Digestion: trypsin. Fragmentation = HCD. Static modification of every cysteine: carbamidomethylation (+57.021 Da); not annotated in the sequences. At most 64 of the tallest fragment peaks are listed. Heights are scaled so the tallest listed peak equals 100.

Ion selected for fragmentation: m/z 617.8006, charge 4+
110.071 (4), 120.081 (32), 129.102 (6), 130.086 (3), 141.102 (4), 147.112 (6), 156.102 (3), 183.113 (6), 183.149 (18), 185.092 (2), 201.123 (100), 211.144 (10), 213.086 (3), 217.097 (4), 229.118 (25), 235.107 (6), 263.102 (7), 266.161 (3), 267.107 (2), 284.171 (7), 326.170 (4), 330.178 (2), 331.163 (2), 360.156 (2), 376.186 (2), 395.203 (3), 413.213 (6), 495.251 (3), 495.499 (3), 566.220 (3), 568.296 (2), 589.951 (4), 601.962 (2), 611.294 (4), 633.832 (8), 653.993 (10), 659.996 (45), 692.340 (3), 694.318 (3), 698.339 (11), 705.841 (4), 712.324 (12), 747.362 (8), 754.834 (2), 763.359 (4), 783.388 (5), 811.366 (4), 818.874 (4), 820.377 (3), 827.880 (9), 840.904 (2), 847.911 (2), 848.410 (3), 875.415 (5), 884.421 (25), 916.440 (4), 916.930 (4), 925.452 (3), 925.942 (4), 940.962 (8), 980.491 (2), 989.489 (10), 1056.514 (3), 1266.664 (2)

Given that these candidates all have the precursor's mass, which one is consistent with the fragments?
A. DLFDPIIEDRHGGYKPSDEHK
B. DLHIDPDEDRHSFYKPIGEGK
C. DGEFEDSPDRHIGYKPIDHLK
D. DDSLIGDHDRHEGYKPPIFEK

Result: A, DLFDPIIEDRHGGYKPSDEHK. Matched b and y ions stand at 16 for A, 3 for B, 2 for C and 1 for D.

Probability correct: 99%
Ion assignments:
ion	m/z
y1	147.112
y2	284.171
y3	413.213
y6	712.324
y12^2	705.841
y13^2	763.359
y14^2	827.880
y15^2	884.421
y15^3	589.951
y16^2	940.962
y17^2	989.489
y17^3	659.996
y18^3	698.339
y19^3	747.362
b2	229.118
b3	376.186
y1-18	129.102
y1-17	130.086
y2-18	266.161
y3-18	395.203
y6-18	694.318
y14-18^2	818.874
y15-18^2	875.415
y17-18^2	980.491
a2	201.123
int(PI-28)	183.149
int(PS)	185.092
int(PI)	211.144
int(DP)	213.086
int(FD-28)	235.107
int(FD)	263.102
int(EH)	267.107
int(DPI)	326.170
int(FDP)	360.156
int(PSDEH)	566.220
int(PIIED)	568.296
Imm-H	110.071
Imm-F	120.081